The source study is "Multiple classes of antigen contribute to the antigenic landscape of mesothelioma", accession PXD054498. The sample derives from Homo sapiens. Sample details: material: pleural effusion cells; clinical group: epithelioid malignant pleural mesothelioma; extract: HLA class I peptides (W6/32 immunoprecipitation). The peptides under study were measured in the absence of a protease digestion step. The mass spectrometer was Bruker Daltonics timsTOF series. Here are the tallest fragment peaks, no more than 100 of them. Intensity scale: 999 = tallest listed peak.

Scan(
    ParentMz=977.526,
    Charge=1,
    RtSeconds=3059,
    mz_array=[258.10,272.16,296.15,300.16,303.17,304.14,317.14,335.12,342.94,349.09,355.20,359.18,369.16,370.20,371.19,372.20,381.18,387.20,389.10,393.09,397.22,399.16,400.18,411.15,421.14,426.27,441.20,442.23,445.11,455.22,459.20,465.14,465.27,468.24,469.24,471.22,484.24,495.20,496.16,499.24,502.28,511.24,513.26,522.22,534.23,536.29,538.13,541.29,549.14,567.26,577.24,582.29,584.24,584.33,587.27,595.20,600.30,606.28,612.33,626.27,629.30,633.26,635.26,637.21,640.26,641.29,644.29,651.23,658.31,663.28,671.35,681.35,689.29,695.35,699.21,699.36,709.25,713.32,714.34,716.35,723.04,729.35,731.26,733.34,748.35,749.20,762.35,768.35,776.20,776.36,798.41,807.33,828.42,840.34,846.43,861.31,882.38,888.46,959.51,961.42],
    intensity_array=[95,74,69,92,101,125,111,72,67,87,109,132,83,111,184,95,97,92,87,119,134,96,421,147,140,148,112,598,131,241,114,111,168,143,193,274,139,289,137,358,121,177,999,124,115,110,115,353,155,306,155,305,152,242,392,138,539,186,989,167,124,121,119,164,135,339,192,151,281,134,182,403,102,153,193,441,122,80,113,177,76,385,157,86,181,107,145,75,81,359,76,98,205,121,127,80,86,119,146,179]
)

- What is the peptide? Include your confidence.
  1. GEIAAAVSFI, probable

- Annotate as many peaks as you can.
  - a3+, 272.16
- b3+, 300.16
- b4+, 371.19
- b4+ iso1, 372.20
- b5+, 442.23
- y4+, 465.27
- b6+, 513.26
- y5+, 536.29
- a7+, 584.33
- b7+, 612.33
- b8-H2O+, 681.35
- b8+, 699.36
- b9-H2O+, 828.42
- b9+, 846.43
- precursor-H2O+, 959.51

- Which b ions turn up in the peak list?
  b3, b4, b5, b6, b7, b8 and b9.